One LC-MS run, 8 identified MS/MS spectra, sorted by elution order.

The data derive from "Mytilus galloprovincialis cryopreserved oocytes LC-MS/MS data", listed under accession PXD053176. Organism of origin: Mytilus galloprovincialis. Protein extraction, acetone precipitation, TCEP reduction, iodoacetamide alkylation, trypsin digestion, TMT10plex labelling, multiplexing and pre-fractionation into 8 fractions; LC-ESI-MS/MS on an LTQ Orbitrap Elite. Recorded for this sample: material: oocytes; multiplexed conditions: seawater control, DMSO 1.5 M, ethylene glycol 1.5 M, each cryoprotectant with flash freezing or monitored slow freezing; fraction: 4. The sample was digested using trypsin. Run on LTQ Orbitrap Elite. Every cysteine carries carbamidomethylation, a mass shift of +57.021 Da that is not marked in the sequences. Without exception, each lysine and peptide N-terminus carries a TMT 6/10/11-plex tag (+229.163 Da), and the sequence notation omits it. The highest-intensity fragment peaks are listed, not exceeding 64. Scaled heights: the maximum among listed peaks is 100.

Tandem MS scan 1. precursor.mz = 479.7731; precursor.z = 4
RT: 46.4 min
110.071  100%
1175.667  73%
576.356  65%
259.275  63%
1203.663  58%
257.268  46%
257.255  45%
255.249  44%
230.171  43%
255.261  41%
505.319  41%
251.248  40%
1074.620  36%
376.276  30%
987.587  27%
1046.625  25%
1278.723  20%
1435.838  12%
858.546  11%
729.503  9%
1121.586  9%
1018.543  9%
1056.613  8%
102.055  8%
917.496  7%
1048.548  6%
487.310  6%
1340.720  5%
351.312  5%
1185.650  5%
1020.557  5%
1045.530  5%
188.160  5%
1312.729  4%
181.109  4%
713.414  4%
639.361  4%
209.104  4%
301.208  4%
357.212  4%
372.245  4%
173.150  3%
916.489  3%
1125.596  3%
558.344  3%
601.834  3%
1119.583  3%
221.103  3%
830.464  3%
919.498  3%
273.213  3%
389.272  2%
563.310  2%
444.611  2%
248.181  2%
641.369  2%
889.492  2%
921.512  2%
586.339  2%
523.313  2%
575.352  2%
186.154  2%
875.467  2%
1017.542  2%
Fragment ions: immonium E 102.055; immonium H 110.071; internal HA-CO 181.109; internal HA 209.104; intact tag 230.171; a1+ 273.213; b1+ 301.208; y4++ 357.212; b2+ 372.245; y1+ 376.276; y2-H2O+ 487.310; y2+ 505.319; y3-H2O+ 558.344; y3+ 576.356; parent+++ 639.361; y4+ 713.414; b3+ 729.503; b4+ 858.546; b5+ 987.587; a6+ 1046.625; b6-H2O+ 1056.613; b6+ 1074.620; a7+ 1175.667; b7-H2O+ 1185.650; b7+ 1203.663; a8+ 1312.729; b8+ 1340.720
Hits: {"AAKEESEHAEK": 0.99}
Chemical formula: C74[13C]12H141N18[15N]3O27
Mass error: +0.7 ppm
Matched intensity: 59%

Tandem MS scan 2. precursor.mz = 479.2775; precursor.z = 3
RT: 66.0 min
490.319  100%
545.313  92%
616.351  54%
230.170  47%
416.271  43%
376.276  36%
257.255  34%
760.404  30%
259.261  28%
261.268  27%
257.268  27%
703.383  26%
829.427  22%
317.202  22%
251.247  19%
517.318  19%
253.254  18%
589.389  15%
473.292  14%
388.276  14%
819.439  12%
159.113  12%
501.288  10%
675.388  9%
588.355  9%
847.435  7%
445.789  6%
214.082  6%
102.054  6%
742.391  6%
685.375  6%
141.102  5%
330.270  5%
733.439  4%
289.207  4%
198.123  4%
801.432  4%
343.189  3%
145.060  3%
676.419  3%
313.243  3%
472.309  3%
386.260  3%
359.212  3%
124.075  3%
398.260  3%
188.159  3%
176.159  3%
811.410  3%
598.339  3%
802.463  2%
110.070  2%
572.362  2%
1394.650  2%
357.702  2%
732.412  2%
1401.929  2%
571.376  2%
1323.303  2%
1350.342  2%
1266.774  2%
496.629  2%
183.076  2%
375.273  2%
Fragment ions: immonium E 102.054; internal SG 145.060; intact tag 230.170; a1+ 289.207; b1+ 317.202; y1+ 376.276; a2+ 388.276; b2-H2O+ 398.260; b2+ 416.271; y2-H2O+ 472.309; y2-NH3+ 473.292; y2+ 490.319; a3+ 517.318; b3+ 545.313; y3-H2O+ 571.376; y3-NH3+ 572.362; a4+ 588.355; y3+ 589.389; b4-H2O+ 598.339; b4+ 616.351; a5+ 675.388; y4+ 676.419; b5-H2O+ 685.375; b5+ 703.383; a6+ 732.412; y5+ 733.439; b6-H2O+ 742.391; b6+ 760.404; y6-H2O+ 802.463; a7+ 819.439; b7-H2O+ 829.427; b7+ 847.435
Hits: {"SVEASGSVNK": 0.99}
Chemical formula: C55[13C]8H108N14[15N]2O21
Mass error: +1.6 ppm
Matched intensity: 71%

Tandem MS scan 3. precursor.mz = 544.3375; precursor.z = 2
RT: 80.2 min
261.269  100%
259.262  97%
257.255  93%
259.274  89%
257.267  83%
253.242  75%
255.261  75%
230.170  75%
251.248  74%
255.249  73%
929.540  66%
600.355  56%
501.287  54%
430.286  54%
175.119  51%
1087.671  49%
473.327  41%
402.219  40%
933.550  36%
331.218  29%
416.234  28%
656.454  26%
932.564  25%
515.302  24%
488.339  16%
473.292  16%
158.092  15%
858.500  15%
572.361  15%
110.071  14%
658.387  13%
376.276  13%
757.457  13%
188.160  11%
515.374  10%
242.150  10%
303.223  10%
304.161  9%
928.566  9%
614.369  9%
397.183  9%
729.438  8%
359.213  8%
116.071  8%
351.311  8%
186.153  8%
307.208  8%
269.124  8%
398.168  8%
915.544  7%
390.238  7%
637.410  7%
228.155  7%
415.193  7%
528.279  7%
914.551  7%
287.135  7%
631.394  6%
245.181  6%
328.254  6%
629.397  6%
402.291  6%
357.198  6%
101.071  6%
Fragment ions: immonium Q 101.071; y1-NH3+ 158.092; y1+ 175.119; intact tag 230.170; y2-NH3+ 287.135; a1+ 303.223; y2+ 304.161; b1+ 331.218; a2+ 402.291; y3-NH3+ 415.193; b2+ 430.286; a3+ 515.374; y4-NH3+ 528.279; b4+ 656.454; y5+ 658.387; y6+ 757.457; parent+ 1087.671
Hits: {"TVILQER": 0.90}
Chemical formula: C45[13C]4H87N12[15N]O14
Mass error: +0.4 ppm
Matched intensity: 22%

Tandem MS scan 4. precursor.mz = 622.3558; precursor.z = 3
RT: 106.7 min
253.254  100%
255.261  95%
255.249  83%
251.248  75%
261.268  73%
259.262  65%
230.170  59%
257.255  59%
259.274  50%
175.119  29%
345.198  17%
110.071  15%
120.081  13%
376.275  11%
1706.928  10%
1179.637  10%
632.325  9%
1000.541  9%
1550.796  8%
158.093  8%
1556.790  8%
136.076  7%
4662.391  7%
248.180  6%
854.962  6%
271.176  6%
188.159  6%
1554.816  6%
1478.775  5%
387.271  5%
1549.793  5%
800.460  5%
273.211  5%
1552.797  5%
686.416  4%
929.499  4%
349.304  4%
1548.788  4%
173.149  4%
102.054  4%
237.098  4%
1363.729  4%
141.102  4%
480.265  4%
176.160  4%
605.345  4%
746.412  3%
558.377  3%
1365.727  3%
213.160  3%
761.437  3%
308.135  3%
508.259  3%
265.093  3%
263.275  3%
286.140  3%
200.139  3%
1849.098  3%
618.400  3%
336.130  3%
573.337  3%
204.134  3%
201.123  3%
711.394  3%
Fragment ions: immonium E 102.054; immonium Y 136.076; y1-NH3+ 158.093; y1+ 175.119; intact tag 230.170; y2-NH3+ 271.176; b1+ 345.198; y3+ 387.271; a2+ 480.265; b2+ 508.259; y5+ 573.337; y6+ 686.416; y7+ 800.460; y8+ 929.499; y9+ 1000.541; b6+ 1179.637; b9+ 1478.775
Hits: {"DYKAENLGEVLR": 0.90}
Chemical formula: C77[13C]8H139N19[15N]2O25
Mass error: -0.2 ppm
Matched intensity: 19%

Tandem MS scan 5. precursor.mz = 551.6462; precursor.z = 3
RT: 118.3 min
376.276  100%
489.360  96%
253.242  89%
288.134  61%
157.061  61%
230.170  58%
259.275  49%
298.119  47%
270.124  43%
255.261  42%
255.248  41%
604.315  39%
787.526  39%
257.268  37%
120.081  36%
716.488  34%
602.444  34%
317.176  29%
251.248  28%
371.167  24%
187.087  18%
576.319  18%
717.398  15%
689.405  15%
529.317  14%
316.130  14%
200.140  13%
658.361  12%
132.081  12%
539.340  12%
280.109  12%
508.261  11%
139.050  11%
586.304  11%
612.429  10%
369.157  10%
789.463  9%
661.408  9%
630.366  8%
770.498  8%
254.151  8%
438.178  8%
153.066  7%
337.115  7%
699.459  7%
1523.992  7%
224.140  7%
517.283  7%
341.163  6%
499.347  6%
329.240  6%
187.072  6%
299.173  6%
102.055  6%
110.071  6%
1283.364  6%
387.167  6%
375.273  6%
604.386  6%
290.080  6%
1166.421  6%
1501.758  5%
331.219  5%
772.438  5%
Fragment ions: immonium E 102.055; immonium F 120.081; intact tag 230.170; a1+ 331.219; y1+ 376.276; y2+ 489.360; b3+ 517.283; a4+ 576.319; b4-H2O+ 586.304; b4+ 604.315; y3+ 604.386; y4+ 661.408; a5+ 689.405; b5+ 717.398; y5-NH3+ 772.438; y5+ 789.463
Hits: {"ETGSIFQGDLK": 0.99}
Chemical formula: C68[13C]8H123N15[15N]2O23
Mass error: -1.2 ppm
Matched intensity: 31%

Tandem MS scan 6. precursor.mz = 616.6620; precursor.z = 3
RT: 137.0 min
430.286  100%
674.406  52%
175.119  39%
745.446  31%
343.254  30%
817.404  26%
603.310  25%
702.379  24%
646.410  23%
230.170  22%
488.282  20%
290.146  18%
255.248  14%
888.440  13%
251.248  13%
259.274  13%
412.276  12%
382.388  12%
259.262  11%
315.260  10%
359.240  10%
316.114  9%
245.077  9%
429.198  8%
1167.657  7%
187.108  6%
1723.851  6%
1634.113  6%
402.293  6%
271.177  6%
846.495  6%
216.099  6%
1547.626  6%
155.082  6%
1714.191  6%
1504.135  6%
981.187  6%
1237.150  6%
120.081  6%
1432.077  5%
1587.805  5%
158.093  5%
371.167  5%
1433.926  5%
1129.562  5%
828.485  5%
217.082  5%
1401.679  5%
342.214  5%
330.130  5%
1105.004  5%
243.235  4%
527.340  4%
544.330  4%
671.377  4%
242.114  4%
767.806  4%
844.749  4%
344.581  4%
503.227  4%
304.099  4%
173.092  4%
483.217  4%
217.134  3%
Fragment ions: immonium F 120.081; internal AT-H2O 155.082; y1-NH3+ 158.093; internal AT 173.092; y1+ 175.119; internal TN 216.099; internal DE-CO 217.082; intact tag 230.170; internal DE 245.077; y2-NH3+ 271.177; a1+ 315.260; internal DEA 316.114; internal DVD 330.130; y3-NH3+ 342.214; b1+ 343.254; y3+ 359.240; a2+ 402.293; b2-H2O+ 412.276; internal DEAL 429.198; b2+ 430.286; y4+ 488.282; b3+ 527.340; y5+ 603.310; a4+ 646.410; b4+ 674.406; y6+ 702.379; b5+ 745.446; y7+ 817.404; b6-H2O+ 828.485; b6+ 846.495; y8+ 888.440; b9-NH3+ 1129.562
Hits: {"LSPFATNADVDEALR": 0.99}
Chemical formula: C78[13C]4H131N20[15N]O27
Mass error: +0.8 ppm
Matched intensity: 72%

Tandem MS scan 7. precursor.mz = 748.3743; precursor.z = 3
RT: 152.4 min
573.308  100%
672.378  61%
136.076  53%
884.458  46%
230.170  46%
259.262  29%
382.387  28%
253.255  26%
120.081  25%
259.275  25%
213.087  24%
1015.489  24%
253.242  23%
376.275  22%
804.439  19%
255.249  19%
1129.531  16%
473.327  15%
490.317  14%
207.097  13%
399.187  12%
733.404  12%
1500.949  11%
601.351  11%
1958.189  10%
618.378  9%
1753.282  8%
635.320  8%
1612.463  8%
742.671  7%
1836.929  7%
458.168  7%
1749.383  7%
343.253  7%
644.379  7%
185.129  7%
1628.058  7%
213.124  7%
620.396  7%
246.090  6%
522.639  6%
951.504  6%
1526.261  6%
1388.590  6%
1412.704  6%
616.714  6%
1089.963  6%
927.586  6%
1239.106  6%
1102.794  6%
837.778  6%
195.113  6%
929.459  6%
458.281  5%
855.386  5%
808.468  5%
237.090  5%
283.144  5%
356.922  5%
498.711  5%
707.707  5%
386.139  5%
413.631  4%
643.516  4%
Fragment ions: immonium F 120.081; immonium Y 136.076; internal PD 213.087; intact tag 230.170; internal MN 246.090; b1+ 343.253; y1+ 376.275; internal PDMN 458.168; b2+ 458.281; y2+ 490.317; b3+ 573.308; y3-NH3+ 601.351; y3+ 618.378; a4+ 644.379; b4+ 672.378; y4+ 733.404; y5+ 804.439; b6+ 884.458; y6+ 951.504; b7+ 1015.489; b8+ 1129.531
Hits: {"LDDVPDMNYFADQNK": 0.99}
Chemical formula: C93[13C]8H153N21[15N]2O32S
Mass error: +1.3 ppm
Matched intensity: 56%

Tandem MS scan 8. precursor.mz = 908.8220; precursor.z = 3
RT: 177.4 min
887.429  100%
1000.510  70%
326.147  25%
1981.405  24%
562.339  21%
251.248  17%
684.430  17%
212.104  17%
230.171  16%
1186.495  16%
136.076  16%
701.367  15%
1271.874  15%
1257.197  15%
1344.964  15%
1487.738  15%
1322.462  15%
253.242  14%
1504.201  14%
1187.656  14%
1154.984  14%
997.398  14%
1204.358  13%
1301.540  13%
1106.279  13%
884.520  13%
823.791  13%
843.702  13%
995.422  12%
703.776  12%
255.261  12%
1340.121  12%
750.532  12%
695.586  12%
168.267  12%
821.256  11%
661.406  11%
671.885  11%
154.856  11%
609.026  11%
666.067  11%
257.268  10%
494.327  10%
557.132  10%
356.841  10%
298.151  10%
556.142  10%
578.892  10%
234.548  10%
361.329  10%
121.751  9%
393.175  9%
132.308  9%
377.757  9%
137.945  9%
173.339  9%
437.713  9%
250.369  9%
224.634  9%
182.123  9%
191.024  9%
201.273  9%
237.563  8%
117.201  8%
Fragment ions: immonium Y 136.076; intact tag 230.171; internal PNN 326.147; y3+ 562.339; y4+ 661.406; b5+ 701.367; b7+ 887.429; b8+ 1000.510; y8+ 1187.656
Hits: {"AVDADADLPNNLVYYSLVADK": 0.90}
Chemical formula: C117[13C]8H196N26[15N]2O39
Mass error: +0.7 ppm
Matched intensity: 31%